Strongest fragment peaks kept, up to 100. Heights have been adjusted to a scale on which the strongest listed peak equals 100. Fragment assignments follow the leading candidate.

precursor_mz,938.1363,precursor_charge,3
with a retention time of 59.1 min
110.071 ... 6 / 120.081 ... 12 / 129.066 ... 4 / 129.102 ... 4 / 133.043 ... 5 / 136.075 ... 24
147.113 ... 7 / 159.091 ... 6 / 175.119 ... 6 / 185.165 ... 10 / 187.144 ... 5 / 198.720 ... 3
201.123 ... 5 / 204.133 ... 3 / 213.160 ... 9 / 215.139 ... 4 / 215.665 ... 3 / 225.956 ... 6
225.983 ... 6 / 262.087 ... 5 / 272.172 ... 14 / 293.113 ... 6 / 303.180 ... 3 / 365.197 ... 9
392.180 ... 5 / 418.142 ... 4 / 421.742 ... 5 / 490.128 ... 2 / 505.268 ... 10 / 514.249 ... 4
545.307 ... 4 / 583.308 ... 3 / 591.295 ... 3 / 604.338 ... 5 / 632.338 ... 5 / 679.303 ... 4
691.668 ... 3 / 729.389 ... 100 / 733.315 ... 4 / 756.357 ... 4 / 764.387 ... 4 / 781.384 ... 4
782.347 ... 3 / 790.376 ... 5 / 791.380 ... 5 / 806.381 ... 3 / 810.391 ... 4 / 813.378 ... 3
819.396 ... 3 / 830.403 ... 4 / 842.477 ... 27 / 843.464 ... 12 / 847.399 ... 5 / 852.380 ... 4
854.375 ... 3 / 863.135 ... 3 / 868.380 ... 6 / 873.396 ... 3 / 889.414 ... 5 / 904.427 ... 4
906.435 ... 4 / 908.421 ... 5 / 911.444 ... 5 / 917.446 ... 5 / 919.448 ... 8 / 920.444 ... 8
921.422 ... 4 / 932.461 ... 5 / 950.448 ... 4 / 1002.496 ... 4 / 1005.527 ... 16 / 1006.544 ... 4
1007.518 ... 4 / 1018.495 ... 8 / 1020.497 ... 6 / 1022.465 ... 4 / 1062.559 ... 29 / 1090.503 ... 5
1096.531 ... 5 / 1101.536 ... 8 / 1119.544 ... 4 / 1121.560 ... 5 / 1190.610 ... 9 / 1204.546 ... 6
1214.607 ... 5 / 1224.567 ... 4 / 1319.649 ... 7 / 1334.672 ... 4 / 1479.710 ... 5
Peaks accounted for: 175.119 y1 +R, 272.172 y2 +P, 545.307 y5 +TTA, 632.338 y6 +S, 729.389 y7 +P, 365.197 y7²⁺, 842.477 y8 +L, 421.742 y8²⁺, 1005.527 y9 +Y, 1062.559 y10 +G, 1190.610 y11 +Q, 1319.649 y12 +E, 1479.710 y13 +C[Carbamidomethyl], 847.399 y15²⁺ +LT, 213.160 b2 +LV, 505.268 b4 +YE, 604.338 b5 +V, 919.448 b8 +GEE, 1018.495 b9 +V, 1119.544 b10 +T, 782.347 y14-NH3²⁺, 889.414 y16-NH3²⁺, 1096.531 y20-NH3²⁺, 1101.536 b10-H2O, 1214.607 b11-H2O, 185.165 a2, 932.461 precursor-NH3³⁺, 187.144 int(TL-CO), 201.123 int(VT), 215.139 int(TL), 262.087 int(TC[Carbamidomethyl]), 293.113 int(YE), 392.180 int(VYE), 418.142 int(C[Carbamidomethyl]EQ), 133.043 imm(C(cam)), 136.075 imm(Y), 920.444 b8 isotope
Candidates:
* LVYEVGEEVTLTC[Carbamidomethyl]EQGYLPSTTAPR (very likely, 90%)
Monoisotopic mass: 2811.3637 Da
Precursor error: +8.3 ppm
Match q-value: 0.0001
Residues the ladder does not order: L1-V2, Y3-E4, G6-E8, L11-T12, T21-A23

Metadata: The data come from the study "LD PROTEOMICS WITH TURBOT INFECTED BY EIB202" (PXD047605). In terms of species, the sample is from Scophthalmus maximus. The proteins had been digested by trypsin. Fragmentation was carried out by HCD, with Q Exactive HF as the instrument.